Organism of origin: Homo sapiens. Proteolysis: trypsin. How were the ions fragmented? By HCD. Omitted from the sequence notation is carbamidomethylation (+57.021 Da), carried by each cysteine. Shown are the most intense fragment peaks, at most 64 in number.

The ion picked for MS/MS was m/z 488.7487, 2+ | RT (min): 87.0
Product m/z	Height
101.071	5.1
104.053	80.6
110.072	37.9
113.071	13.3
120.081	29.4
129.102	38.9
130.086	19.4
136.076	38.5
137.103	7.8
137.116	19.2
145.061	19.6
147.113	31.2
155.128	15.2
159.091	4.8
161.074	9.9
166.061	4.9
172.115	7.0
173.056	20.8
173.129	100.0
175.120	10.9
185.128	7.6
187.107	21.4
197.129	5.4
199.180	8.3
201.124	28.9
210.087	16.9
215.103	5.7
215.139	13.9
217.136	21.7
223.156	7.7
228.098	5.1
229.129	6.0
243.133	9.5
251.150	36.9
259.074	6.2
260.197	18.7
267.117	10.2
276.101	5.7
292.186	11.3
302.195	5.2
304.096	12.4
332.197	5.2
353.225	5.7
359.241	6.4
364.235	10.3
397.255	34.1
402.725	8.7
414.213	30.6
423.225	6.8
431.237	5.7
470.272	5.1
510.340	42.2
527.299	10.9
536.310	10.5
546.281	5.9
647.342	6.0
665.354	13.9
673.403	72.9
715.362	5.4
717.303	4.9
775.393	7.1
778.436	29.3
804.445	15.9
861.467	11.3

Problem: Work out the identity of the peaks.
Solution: y1 +K at 147.113, y2 +L at 260.197, y3 +H at 397.255, y4 +L at 510.340, y5 +Y at 673.403, y6 +M at 804.445, y6++ at 402.725, y7 +G at 861.467, y7++ at 431.237, b2 +N[Deamidated]G at 173.056, b3 +M at 304.096, b6 +YLH at 717.303, y1-H2O at 129.102, y1-NH3 at 130.086, a2 at 145.061, a3 at 276.101, internal LH-CO at 223.156, internal LH at 251.150, internal LHL at 364.235, internal YLH at 414.213, internal YLHL at 527.299, imm M at 104.053, imm H at 110.072, imm Y at 136.076

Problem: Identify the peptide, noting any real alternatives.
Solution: N[Deamidated]GMYLHLK (99%)

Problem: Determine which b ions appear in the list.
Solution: b2, b3 and b6.